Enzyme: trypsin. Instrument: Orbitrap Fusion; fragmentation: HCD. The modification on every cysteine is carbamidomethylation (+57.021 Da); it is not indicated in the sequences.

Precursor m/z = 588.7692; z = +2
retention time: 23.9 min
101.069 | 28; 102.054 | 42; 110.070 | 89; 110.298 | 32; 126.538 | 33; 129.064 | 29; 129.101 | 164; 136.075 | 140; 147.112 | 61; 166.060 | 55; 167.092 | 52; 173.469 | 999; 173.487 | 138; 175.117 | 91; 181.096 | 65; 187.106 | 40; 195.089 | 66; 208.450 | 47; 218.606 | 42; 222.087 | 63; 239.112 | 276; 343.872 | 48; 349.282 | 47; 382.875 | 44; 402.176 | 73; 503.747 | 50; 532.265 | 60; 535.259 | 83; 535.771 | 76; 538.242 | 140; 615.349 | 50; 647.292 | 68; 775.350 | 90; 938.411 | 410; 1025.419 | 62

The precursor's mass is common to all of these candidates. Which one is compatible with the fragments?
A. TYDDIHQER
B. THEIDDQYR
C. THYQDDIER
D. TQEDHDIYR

THYQDDIER, candidate C.

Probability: 0.99
Annotated peaks: 175.12 is y1 | 532.27 is y4 | 647.29 is y5 | 775.35 is y6 | 938.41 is y7 | 538.24 is y8 2+ | 239.11 is b2 | 402.18 is b3 | 101.07 is immonium Q | 102.05 is immonium E | 110.07 is immonium H | 136.08 is immonium Y